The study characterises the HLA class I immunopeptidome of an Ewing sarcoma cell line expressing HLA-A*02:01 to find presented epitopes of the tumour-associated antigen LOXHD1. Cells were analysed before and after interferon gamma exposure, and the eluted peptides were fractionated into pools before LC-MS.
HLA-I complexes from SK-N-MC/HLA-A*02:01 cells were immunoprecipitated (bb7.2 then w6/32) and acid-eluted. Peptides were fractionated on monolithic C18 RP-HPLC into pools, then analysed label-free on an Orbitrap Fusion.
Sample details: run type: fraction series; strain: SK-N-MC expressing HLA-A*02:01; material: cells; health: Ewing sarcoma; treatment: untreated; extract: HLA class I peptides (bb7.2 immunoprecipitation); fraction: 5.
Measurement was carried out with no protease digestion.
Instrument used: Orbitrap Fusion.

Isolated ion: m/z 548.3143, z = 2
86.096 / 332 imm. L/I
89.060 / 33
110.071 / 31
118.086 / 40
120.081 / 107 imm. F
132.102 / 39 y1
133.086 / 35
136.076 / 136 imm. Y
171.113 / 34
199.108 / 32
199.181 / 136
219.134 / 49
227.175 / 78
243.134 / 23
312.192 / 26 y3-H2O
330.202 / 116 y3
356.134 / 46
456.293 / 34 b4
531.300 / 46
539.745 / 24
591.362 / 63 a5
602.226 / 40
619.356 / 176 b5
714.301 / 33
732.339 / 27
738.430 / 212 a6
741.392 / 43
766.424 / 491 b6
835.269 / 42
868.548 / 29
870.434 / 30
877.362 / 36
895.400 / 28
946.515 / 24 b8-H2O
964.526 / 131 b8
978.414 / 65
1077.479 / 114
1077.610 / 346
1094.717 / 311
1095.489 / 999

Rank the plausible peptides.
RISVYFPTL
Confidence: confident, 99%

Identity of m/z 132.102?
What appears at m/z 132.102 is y1, namely the last residue (L), charge 1+.